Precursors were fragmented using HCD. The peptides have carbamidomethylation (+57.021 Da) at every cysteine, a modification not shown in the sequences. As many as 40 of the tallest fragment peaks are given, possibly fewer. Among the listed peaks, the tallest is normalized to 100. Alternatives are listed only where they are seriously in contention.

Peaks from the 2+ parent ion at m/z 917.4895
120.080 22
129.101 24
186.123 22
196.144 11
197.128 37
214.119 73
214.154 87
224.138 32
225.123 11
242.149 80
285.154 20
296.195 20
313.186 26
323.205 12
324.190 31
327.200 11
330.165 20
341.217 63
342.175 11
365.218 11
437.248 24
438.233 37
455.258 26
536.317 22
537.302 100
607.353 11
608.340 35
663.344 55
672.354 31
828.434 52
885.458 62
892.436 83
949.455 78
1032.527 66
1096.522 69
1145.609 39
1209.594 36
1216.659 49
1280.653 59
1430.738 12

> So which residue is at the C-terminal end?
Lysine (K).

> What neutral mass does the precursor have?
Computed: 1832.964 Da. Method: (m/z − 1.00728) × 2.

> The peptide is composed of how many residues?
Its length is 16 residues.

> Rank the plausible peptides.
QLVNVAIFGPPWM[Oxidation]AFK
Confidence: 0.99
Alternative assignments: none

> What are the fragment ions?
ion	m/z
immonium F	120.080
y_1-H2O	129.101
int. VN-CO	186.123
int. VN	214.119
a_2	214.154
b_2-H2O	224.138
b_2-NH3	225.123
b_2	242.149
int. NVA	285.154
int. VNV	313.186
b_3-H2O	323.205
b_3-NH3	324.190
int. LVN	327.200
b_3	341.217
y_3	365.218
b_4-H2O	437.248
b_4-NH3	438.233
b_4	455.258
b_5-H2O	536.317
b_5-NH3	537.302
b_6-H2O	607.353
b_6-NH3	608.340
y_7-CH4SO	828.434
y_8-CH4SO	885.458
y_7	892.436
y_8	949.455
y_9-CH4SO	1032.527
y_9	1096.522
y_10-CH4SO	1145.609
y_10	1209.594
y_11	1280.653